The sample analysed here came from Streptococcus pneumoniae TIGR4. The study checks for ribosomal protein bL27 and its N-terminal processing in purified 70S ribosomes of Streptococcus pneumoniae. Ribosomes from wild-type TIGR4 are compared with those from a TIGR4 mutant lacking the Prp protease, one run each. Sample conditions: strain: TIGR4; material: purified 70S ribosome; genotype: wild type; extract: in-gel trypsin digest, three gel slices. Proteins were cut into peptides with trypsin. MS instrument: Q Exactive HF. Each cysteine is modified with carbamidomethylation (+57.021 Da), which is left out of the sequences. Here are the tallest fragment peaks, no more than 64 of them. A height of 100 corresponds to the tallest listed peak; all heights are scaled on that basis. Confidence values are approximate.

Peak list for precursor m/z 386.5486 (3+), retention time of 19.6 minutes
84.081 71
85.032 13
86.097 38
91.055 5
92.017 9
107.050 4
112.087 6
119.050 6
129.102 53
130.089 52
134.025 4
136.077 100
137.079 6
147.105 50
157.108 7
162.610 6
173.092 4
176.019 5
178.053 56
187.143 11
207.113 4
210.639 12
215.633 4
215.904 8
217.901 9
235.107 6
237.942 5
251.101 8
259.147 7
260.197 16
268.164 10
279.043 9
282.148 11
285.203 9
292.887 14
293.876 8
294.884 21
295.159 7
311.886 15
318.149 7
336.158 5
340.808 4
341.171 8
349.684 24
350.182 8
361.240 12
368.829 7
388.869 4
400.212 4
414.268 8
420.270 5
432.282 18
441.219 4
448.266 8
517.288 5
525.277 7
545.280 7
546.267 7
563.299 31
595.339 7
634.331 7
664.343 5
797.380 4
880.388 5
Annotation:
| m/z | ion |
|---|---|
| 260.20 | y2 |
| 361.24 | y3 |
| 432.28 | y4 |
| 595.34 | y5 |
| 285.20 | b2 |
| 448.27 | b3 |
| 563.30 | b4 |
| 282.15 | b4^2 |
| 797.38 | b6 |
| 129.10 | y1-18 |
| 130.09 | y1-17 |
| 414.27 | y4-18 |
| 215.63 | b3-18^2 |
| 545.28 | b4-18 |
| 546.27 | b4-17 |
| 441.22 | b7-17^2 |
| 420.27 | a3 |
| 84.08 | immonium K-17 |
| 86.10 | immonium L/I |
| 112.09 | immonium R-17 |
| 136.08 | immonium Y |
Best match: RKYDYATLK (confident, 99%)
Mods: none; Chemical formula: C53H84N14O15; Monoisotopic mass: 1156.6241 Da; Mass error: -0.1 ppm; Explained intensity: 52%; From protein: Pneumococcal surface protein A (pspA, A0A0H2UMZ8); Position in protein: 184-192; Taxon: Streptococcus pneumoniae; Order not shown by the fragments: R1-K2, L8-K9